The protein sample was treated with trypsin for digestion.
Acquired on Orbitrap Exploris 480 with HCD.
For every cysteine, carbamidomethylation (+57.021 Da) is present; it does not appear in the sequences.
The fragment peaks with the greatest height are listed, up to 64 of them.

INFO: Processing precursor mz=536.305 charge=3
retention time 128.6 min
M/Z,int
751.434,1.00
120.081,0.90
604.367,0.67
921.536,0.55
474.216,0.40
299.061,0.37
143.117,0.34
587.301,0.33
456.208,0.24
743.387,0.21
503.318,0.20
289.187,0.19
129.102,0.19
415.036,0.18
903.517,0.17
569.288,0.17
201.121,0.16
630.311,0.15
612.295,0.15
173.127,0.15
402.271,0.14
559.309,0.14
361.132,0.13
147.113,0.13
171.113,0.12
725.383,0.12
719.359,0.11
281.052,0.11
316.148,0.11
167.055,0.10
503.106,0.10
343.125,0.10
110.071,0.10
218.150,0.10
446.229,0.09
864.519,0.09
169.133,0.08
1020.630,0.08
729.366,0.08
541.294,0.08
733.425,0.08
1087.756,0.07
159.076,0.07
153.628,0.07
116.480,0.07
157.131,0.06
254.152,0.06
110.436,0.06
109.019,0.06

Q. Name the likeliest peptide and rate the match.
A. ISASDLVGLFTTIAAK
Posterior probability: 99%

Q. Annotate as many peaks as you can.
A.
- imm(F), 120.08
- y1-H2O, 129.10
- internal GL-CO, 143.12
- y1, 147.11
- internal SA, 159.08
- internal GL, 171.11
- a2, 173.13
- b2, 201.12
- y2, 218.15
- b3-H2O, 254.15
- y3, 289.19
- internal SDL, 316.15
- internal SASD, 361.13
- y4, 402.27
- b5-H2O, 456.21
- b5, 474.22
- y5, 503.32
- a6, 559.31
- b6-H2O, 569.29
- b6, 587.30
- y6, 604.37
- b8-H2O, 725.38
- y7-H2O, 733.43
- b8, 743.39
- y7, 751.43
- y8, 864.52
- y9-H2O, 903.52
- y9, 921.54